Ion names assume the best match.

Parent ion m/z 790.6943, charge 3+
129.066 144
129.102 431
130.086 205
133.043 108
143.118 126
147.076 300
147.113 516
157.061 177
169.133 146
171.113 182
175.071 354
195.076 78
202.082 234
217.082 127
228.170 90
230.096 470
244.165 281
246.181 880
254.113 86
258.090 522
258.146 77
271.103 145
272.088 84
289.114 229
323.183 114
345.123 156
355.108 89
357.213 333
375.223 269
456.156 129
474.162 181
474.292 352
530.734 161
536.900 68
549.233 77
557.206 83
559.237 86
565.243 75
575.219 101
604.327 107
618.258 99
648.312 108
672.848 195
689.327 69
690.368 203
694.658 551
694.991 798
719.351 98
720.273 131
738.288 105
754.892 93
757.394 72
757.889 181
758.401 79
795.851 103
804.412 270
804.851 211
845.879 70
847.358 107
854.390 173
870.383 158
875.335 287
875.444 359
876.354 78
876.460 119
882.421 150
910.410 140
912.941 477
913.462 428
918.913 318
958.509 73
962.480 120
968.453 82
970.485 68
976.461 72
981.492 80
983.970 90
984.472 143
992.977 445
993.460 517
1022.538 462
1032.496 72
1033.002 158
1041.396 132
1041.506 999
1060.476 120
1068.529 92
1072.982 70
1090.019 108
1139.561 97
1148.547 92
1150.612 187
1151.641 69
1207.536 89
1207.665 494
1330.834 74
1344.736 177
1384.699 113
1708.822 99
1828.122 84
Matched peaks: [(129.102, "y1-H2O"), (130.086, "y1-NH3"), (133.043, "Imm-C(cam)"), (147.076, "a2"), (147.113, "y1"), (157.061, "b2-H2O"), (175.071, "b2"), (228.170, "y2-H2O"), (246.181, "y2"), (271.103, "b3-H2O"), (272.088, "b3-NH3"), (289.114, "b3"), (323.183, "int. HGK"), (345.123, "int. PC(+57.02)S"), (357.213, "y3-H2O"), (375.223, "y3"), (474.162, "int. PC(+57.02)SE"), (474.292, "y4"), (672.848, "y12(2+)"), (690.368, "y6"), (694.658, "y18(3+)"), (694.991, "y18(3+) 13C"), (804.412, "y7"), (875.444, "y8"), (912.941, "y16(2+)"), (1150.612, "y10")]
Top candidate: SSNPC(+57.02)SETYHGKFANSEVEVK
Match probability: 99%
Alternatives: none in contention
Formula: C100H152N28O37S; Intensity explained: 40%

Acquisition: Species: Homo sapiens. The sample: clinical group: histologically normal; time: fetal; material: gut; extract: basic reversed-phase peptide fractionation; method: basic reversed-phase fractionation, LTQ Orbitrap Elite; fraction: 18. Fragmentation | HCD.